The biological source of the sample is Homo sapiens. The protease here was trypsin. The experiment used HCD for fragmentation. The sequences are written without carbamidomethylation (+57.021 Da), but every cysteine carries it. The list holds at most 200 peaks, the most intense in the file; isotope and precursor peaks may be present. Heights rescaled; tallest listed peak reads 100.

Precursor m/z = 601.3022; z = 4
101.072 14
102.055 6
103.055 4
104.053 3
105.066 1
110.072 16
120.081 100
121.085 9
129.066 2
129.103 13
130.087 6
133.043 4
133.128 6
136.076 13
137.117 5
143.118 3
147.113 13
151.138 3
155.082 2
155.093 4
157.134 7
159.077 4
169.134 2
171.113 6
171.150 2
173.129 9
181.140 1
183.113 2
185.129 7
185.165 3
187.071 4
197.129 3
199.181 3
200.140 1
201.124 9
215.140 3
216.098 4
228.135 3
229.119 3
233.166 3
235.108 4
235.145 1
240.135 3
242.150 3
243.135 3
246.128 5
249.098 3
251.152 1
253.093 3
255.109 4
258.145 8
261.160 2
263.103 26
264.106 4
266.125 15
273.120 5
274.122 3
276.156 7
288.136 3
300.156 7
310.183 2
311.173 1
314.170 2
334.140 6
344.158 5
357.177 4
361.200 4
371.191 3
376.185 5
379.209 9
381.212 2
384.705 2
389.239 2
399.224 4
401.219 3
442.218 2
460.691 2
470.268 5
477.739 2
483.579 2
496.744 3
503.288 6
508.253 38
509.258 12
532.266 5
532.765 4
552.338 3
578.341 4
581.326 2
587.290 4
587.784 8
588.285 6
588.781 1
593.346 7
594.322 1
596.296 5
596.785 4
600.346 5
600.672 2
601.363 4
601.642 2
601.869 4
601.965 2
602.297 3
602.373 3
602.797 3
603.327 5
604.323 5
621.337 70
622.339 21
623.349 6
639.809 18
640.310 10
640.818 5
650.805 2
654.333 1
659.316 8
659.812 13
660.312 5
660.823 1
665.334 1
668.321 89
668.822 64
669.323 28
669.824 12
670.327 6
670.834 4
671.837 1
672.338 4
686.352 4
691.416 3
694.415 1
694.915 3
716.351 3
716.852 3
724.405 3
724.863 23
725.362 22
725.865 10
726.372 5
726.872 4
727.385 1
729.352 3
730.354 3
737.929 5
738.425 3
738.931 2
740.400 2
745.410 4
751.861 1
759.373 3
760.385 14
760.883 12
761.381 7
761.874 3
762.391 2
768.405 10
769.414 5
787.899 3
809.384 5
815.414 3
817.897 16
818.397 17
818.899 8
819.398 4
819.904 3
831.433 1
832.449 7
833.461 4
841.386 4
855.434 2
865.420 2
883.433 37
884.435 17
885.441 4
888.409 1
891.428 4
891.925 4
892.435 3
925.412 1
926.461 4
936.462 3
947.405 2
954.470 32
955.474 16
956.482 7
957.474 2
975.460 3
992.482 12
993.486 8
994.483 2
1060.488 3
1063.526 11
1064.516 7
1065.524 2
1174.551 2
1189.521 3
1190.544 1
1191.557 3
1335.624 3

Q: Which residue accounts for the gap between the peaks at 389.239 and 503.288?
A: The difference is 114.049, which corresponds to asparagine (N), residue mass 114.043.

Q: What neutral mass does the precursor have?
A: The calculation (m/z − 1.00728) × 4 returns 2401.180 Da.

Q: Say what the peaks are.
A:
147.113,y1 +K
276.156,y2 +E
389.239,y3 +L
503.288,y4 +N
832.449,y7 +SNK
992.482,y8 +C
496.744,y8^2+
1063.526,y9 +A
532.266,y9^2+
596.296,y10^2+ +Q
639.809,y11^2+ +S
1335.624,y12 +G
668.321,y12^2+
724.863,y13^2+ +L
483.579,y13^3+
760.385,y14^2+ +A
817.897,y15^2+ +D
891.428,y16^2+ +F
266.125,b2 +HQ
379.209,b3 +L
508.253,b4 +E
621.337,b5 +I
311.173,b5^2+
768.405,b6 +F
384.705,b6^2+
883.433,b7 +D
442.218,b7^2+
954.470,b8 +A
477.739,b8^2+
129.103,y1-18
130.087,y1-17
258.145,y2-18
975.460,y8-17
1174.551,y10-17
587.290,y10-18^2+
587.784,y10-17^2+
659.316,y12-18^2+
659.812,y12-17^2+
716.351,y13-17^2+
751.861,y14-17^2+
809.384,y15-17^2+
249.098,b2-17
361.200,b3-18
603.327,b5-18
865.420,b7-18
936.462,b8-18
593.346,a5
855.434,a7
143.118,internal LG-28
157.134,internal AL-28
159.077,internal DA-28
171.113,internal LG
185.129,internal AL
187.071,internal DA
200.140,internal NL-28
215.140,internal LE-28
216.098,internal SQ
228.135,internal NL
233.166,internal IF-28
235.108,internal FD-28
242.150,internal QL
243.135,internal LE
255.109,internal GSQ-18
261.160,internal IF
263.103,internal FD
273.120,internal GSQ
300.156,internal DAL
334.140,internal FDA
344.158,internal GSQA
357.177,internal NLE
371.191,internal QLE
376.185,internal IFD
101.072,imm Q
102.055,imm E
110.072,imm H
120.081,imm F
133.043,imm C(cam)
121.085,imm F isotope
264.106,internal FD isotope
509.258,b4 isotope
532.765,y9^2+ isotope
588.285,y10-17^2+ isotope
588.781,y10-17^2+ 2nd isotope
622.339,b5 isotope
640.310,y11^2+ isotope
660.312,y12-17^2+ isotope
668.822,y12^2+ isotope
669.323,y12^2+ 2nd isotope
669.824,y12^2+ 3rd isotope
716.852,y13-17^2+ isotope
725.362,y13^2+ isotope
725.865,y13^2+ 2nd isotope
726.372,y13^2+ 3rd isotope
760.883,y14^2+ isotope
761.381,y14^2+ 2nd isotope
769.414,b6 isotope
818.397,y15^2+ isotope
818.899,y15^2+ 2nd isotope
819.398,y15^2+ 3rd isotope
884.435,b7 isotope
885.441,b7 2nd isotope
891.925,y16^2+ isotope
955.474,b8 isotope
956.482,b8 2nd isotope
993.486,y8 isotope
994.483,y8 2nd isotope

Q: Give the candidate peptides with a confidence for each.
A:
- HQLEIFDALGSQACSNKNLEK (confidence 99%)